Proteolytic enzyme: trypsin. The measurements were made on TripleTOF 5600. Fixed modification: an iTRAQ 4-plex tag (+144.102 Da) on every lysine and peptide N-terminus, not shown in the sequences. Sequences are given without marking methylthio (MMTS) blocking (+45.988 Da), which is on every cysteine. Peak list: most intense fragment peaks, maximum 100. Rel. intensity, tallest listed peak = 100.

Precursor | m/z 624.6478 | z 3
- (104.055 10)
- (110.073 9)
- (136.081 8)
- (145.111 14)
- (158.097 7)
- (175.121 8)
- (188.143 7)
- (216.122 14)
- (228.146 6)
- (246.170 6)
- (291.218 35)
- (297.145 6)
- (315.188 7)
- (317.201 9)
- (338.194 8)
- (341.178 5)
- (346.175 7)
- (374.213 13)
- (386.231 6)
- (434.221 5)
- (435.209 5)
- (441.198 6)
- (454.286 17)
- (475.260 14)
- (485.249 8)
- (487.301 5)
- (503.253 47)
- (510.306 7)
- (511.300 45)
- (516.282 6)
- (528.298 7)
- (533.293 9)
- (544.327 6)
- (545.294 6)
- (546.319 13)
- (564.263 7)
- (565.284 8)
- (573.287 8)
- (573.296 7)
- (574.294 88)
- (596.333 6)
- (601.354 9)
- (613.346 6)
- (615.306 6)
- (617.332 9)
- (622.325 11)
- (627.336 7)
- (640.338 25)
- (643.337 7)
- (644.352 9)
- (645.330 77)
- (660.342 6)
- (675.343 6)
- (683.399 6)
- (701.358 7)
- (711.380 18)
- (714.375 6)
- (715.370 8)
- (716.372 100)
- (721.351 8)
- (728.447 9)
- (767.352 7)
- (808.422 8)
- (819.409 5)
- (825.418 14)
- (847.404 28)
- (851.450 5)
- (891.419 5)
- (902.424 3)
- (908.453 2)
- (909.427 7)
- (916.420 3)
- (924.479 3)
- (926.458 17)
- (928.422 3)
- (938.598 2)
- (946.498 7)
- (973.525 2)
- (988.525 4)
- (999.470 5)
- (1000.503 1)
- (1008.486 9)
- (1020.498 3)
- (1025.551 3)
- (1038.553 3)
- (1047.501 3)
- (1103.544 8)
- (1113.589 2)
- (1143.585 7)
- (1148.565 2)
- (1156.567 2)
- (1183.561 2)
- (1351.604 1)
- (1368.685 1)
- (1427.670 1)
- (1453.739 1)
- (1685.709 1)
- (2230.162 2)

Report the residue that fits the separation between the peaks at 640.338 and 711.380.
The two peaks differ by 71.042; this matches alanine (A), residue mass 71.037.

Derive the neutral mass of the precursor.
By the relation M = (m/z − 1.00728) × 3, M is 1870.922 Da.

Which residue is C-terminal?
Lysine, i.e. K.

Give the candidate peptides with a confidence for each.
ATGEAAAMVTNAEGYK
Estimated probability: 0.99
Competing matches: none in contention

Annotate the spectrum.
104.055 Imm-M
291.218 y1
374.213 b3
454.286 y2
475.260 a4
485.249 b4-H2O
503.253 b4
511.300 y3
574.294 b5
617.332 a6
622.325 y4-H2O
640.338 y4
645.330 b6
711.380 y5
716.372 b7
819.409 a8
825.418 y6
847.404 b8
908.453 y7-H2O
909.427 y7-NH3
926.458 y7
1025.551 y8
1156.567 y9

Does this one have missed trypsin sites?
There are none.

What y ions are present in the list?
y1, y2, y3, y4, y5, y6, y7, y8 and y9.

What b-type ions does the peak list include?
b3, b4, b5, b6, b7 and b8.

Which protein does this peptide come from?
Protein HflK (hflK, A0A2W1K4D7), residues 275 to 290.